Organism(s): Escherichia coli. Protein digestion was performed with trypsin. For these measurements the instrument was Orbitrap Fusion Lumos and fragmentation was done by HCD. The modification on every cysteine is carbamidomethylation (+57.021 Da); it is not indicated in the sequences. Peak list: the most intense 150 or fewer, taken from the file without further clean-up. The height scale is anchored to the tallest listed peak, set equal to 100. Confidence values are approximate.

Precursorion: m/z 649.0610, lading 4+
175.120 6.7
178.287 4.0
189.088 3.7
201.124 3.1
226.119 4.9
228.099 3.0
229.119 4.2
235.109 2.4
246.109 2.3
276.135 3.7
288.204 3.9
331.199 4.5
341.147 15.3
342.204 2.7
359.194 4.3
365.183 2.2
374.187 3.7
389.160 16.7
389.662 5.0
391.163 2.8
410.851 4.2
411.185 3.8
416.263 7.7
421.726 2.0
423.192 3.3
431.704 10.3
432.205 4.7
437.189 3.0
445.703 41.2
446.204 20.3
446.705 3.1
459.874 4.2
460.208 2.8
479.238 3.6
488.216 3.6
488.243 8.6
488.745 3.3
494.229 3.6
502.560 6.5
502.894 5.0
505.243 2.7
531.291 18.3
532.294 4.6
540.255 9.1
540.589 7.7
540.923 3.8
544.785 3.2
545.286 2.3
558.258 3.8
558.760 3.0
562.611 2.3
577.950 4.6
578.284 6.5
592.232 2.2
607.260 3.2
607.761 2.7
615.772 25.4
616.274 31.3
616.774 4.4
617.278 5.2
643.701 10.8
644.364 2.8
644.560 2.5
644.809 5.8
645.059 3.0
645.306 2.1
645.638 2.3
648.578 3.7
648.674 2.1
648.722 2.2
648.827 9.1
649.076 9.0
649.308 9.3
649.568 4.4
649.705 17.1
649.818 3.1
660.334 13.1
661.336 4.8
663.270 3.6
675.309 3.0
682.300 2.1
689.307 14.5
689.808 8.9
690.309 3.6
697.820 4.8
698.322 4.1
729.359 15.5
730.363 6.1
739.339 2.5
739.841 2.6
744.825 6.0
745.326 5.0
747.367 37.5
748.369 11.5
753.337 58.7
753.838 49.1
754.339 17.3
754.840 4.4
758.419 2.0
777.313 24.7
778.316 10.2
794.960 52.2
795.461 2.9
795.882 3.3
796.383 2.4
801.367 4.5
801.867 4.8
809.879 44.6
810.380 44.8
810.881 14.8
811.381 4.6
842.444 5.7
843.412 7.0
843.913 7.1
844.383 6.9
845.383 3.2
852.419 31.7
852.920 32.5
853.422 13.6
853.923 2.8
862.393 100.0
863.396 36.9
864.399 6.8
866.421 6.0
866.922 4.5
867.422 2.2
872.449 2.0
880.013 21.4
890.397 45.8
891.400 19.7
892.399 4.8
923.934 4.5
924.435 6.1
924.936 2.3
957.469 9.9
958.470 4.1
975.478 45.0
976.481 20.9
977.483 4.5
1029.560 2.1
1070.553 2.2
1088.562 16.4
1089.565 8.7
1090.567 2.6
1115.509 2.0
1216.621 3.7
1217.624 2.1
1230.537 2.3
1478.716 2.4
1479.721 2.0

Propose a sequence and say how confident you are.
AHHMDANLPQDFQILDSEDQLR
How sure: 0.99

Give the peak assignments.
175.12 y1, 201.12 internal LD-CO, 226.12 internal PQ, 229.12 internal LD, 276.14 internal FQ, 288.20 y2, 341.15 internal PQD, 342.20 internal ILD, 365.18 y6-H2O++, 374.19 y6++, 389.16 b7++, 389.66 b7++ 13C, 391.16 internal QDF, 410.85 b11+++, 411.19 b11+++ 13C, 416.26 y3, 423.19 y7-NH3++, 431.70 y7++, 432.21 y7++ 13C, 437.19 b8-NH3++, 445.70 b8++, 446.20 b8++ 13C, 446.71 b8++ 13C2, 459.87 b12+++, 460.21 b12+++ 13C, 479.24 y8-H2O++, 488.22 internal PQDF, 488.24 y8++, 488.75 y8++ 13C, 494.23 b9++, 502.56 b13+++, 502.89 b13+++ 13C, 531.29 y4, 532.29 y4 13C, 540.26 b14+++, 540.59 b14+++ 13C, 540.92 b14+++ 13C2, 544.79 y9++, 545.29 y9++ 13C, 558.26 b10++, 558.76 b10++ 13C, 577.95 b15+++, 578.28 b15+++ 13C, 592.23 b5, 607.26 b11-NH3++, 607.76 b11-NH3++ 13C, 615.77 b11++, 616.27 internal PQDFQ, 617.28 internal PQDFQ 13C, 644.56 parent-H2O++++, 644.81 parent-NH3++++, 645.06 parent-NH3++++ 13C, 645.31 parent-NH3++++ 13C2, 660.33 y5, 661.34 y5 13C, 663.27 b6, 689.31 b12++, 689.81 b12++ 13C, 690.31 b12++ 13C2, 729.36 y6-H2O, 730.36 y6-H2O 13C, 744.83 b13-NH3++, 745.33 b13-NH3++ 13C, 747.37 y6, 748.37 y6 13C, 753.34 b13++, 753.84 b13++ 13C, 754.34 b13++ 13C2, 754.84 b13++ 13C3, 777.31 b7, 778.32 b7 13C, 801.37 b14-NH3++, 801.87 b14-NH3++ 13C, 809.88 b14++, 810.38 b14++ 13C, 810.88 b14++ 13C2, 811.38 b14++ 13C3, 843.41 y14-H2O++, 843.91 y14-H2O++ 13C, 844.38 y7-H2O, 845.38 y7-H2O 13C, 852.42 y14++, 852.92 y14++ 13C, 853.42 y14++ 13C2, 853.92 y14++ 13C3, 862.39 y7, 863.40 y7 13C, 864.40 y7 13C2, 866.42 b15++, 866.92 b15++ 13C, 867.42 b15++ 13C2, 890.40 b8, 891.40 b8 13C, 892.40 b8 13C2, 923.93 b16++, 924.44 b16++ 13C, 924.94 b16++ 13C2, 957.47 y8-H2O, 958.47 y8-H2O 13C, 975.48 y8, 976.48 y8 13C, 977.48 y8 13C2, 1070.55 y9-H2O, 1088.56 y9, 1089.57 y9 13C, 1090.57 y9 13C2, 1115.51 b10, 1216.62 y10, 1217.62 y10 13C, 1230.54 b11, 1478.72 y12, 1479.72 y12 13C

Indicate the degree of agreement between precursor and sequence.
Calculated m/z 649.0580 implies an error of +4.7 ppm.

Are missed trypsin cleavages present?
Count: 0.

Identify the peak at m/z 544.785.
It is y9++ at m/z 544.785: the last 9 residues (ILDSEDQLR), charge 2+.